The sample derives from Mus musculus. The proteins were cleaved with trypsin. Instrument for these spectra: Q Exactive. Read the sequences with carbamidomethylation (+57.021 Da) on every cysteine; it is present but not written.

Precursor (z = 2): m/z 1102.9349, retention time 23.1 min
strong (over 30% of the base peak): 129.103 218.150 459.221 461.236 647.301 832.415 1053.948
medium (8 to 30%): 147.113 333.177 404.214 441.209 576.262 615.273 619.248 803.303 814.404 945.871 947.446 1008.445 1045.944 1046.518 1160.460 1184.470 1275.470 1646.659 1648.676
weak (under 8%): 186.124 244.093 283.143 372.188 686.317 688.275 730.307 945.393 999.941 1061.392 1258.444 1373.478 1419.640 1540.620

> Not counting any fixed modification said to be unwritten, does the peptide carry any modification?
Yes, namely phosphorylation on S7.

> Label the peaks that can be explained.
461.236 -> y5; 832.415 -> y9; 218.150 -> y2; 459.221 -> b5; 1053.948 -> precursor-H3PO4++; 647.301 -> y7; 129.103 -> y1-H2O; 947.446 -> y10; 576.262 -> y6; 803.303 -> b8-H3PO4; 1275.470 -> b12-H3PO4; 814.404 -> y9-H2O; 333.177 -> y3; 1046.518 -> y11; 1646.659 -> b16-H3PO4; 441.209 -> b5-H2O; 1648.676 -> y16-H3PO4; 147.113 -> y1; 404.214 -> y4; 1160.460 -> b11-H3PO4; 619.248 -> b6; 688.275 -> b7-H3PO4; 186.124 -> b2; 244.093 -> int ADG; 372.188 -> int DGKA; 1061.392 -> b10-H3PO4

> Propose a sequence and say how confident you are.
{"KGTGDCS(ph)DEEVDGKADGADAK": "99%"}

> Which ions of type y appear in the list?
y1, y2, y3, y4, y5, y6, y7, y9, y10 and y11.